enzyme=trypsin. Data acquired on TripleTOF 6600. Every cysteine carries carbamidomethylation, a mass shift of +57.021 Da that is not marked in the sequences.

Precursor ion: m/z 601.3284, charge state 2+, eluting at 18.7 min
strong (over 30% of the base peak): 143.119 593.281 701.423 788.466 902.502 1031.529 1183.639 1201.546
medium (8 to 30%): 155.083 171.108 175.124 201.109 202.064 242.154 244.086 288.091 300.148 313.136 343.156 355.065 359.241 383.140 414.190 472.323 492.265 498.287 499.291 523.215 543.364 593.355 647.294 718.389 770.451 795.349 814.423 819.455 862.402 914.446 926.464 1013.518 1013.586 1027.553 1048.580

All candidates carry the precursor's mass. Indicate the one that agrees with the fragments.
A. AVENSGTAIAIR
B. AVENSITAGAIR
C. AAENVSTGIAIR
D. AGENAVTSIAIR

Answer A: AVENSGTAIAIR. Number of matched b and y ions: 13 for A, 11 for B, 5 for C and 5 for D.

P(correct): 99%
Ion assignments: a2 143.119 | b2 171.108 | y1 175.124 | b3 300.148 | int VEN 343.156 | y3 359.241 | b4 414.190 | y4 472.323 | y5 543.364 | y7 701.423 | y8-H2O 770.451 | y8 788.466 | y9 902.502 | b10 914.446 | y10-H2O 1013.518 | b11 1027.553 | y10 1031.529